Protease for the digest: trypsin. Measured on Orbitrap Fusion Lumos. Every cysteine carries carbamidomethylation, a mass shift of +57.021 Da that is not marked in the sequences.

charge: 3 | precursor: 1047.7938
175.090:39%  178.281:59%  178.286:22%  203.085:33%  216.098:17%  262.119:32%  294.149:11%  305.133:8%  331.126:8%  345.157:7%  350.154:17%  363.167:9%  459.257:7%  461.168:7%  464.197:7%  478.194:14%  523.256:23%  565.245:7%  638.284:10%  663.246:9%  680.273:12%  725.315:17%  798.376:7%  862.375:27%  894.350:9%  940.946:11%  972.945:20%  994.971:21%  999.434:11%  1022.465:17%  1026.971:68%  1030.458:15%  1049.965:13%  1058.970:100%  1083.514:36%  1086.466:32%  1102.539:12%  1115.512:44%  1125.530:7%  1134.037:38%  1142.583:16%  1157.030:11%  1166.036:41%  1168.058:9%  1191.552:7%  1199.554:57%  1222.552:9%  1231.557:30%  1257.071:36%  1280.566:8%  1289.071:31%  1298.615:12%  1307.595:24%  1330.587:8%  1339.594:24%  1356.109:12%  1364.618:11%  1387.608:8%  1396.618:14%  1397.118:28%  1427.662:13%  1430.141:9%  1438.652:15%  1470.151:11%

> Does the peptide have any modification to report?
Yes, this peptide carries oxidation on M13 and oxidation on M26.

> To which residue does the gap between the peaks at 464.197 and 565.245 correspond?
Gap of 101.048 observed, consistent with residue mass 101.048 for threonine (T).

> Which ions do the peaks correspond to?
y2 (294.15) | y4 (523.26) | y5 (638.28) | y6 (725.32) | y7 (862.38) | y8 (999.43) | y9 (1086.47) | y10 (1199.55) | y11 (1298.62) | y12 (1427.66) | y16++ (972.95) | y17++ (1030.46) | y18++ (1058.97) | y19++ (1115.51) | y20++ (1166.04) | y21++ (1231.56) | y22++ (1289.07) | y23++ (1339.59) | y24++ (1396.62) | y25++ (1470.15) | b2 (203.09) | b3 (350.15) | b4 (464.20) | b5 (565.25) | b6 (680.27) | y4-CH4SO (459.26) | y7-CH4SO (798.38) | y9-CH4SO (1022.47) | y16-CH4SO++ (940.95) | y18-CH4SO++ (1026.97) | y18-H2O++ (1049.97) | y19-CH4SO++ (1083.51) | y20-CH4SO++ (1134.04) | y20-H2O++ (1157.03) | y21-H2O++ (1222.55) | y22-CH4SO++ (1257.07) | y22-NH3++ (1280.57) | y23-CH4SO++ (1307.60) | y23-H2O++ (1330.59) | y24-CH4SO++ (1364.62) | y24-H2O++ (1387.61) | b6-NH3 (663.25) | b8-H2O (894.35) | a2 (175.09) | int(NT) (216.10) | int(FN) (262.12) | int(NTD) (331.13) | int(FNT-H2O) (345.16) | int(FNT) (363.17) | int(FNTD) (478.19) | y24++ isotope (1397.12)

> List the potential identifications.
AMFNTDMTIGDEM(ox)LQEVLSHHSDTQM(ox)K
Posterior probability: 0.99

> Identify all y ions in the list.
y2, y4, y5, y6, y7, y8, y9, y10, y11, y12, y16, y17, y18, y19, y20, y21, y22, y23, y24 and y25.

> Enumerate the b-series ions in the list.
b2, b3, b4, b5 and b6.